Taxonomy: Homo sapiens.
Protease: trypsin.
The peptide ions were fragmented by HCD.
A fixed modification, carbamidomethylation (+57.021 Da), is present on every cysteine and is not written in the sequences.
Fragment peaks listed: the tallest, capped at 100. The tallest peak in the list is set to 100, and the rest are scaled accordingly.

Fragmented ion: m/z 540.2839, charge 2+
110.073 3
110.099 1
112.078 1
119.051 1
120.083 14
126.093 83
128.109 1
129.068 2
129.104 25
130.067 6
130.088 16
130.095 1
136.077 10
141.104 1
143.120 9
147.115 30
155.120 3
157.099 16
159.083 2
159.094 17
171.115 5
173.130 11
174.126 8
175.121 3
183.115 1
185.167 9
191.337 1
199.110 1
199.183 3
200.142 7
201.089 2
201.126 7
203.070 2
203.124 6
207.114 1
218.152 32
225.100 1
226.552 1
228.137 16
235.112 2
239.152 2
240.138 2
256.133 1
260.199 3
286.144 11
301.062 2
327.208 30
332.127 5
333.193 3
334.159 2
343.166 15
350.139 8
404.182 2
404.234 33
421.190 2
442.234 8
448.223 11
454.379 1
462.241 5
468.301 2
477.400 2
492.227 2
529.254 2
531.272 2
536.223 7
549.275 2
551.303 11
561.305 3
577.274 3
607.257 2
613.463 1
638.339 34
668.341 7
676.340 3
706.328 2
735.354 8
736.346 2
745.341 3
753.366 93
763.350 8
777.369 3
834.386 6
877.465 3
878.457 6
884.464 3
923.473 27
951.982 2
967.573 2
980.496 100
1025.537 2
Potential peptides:
1. VGK[+42.0106]DSFWAK: 0.95
Modifications: acetylation on K3; Elemental formula: C51H74N12O14; Monoisotopic mass: 1078.5447 Da; Precursor error: +7.9 ppm; Share of listed intensity explained: 79%; Taxon: Homo sapiens; Residues the ladder does not order: none
Fragment ions:
  120.083 immonium F
  126.093 immonium K(ac)-NH3
  129.104 a2
  130.088 y1-NH3
  143.120 immonium K(ac)
  147.115 y1
  157.099 b2
  159.094 immonium W
  200.142 y2-H2O
  201.126 y2-NH3
  203.070 internal DS
  207.114 internal SF-CO
  218.152 y2
  228.137 internal GK[+42.0106]
  235.112 internal SF
  256.133 b5-H2O^2
  286.144 internal K[+42.0106]D
  327.208 b3
  332.127 internal DSF-H2O
  334.159 internal FW
  343.166 internal GK[+42.0106]D
  350.139 internal DSF
  404.234 y3
  421.190 internal SFW
  442.234 b4
  462.241 y7^2
  492.227 internal SFWA
  536.223 internal DSFW
  551.303 y4
  638.339 y5
  676.340 b6
  735.354 y6-H2O
  736.346 y6-NH3
  753.366 y6
  923.473 y7
  980.496 y8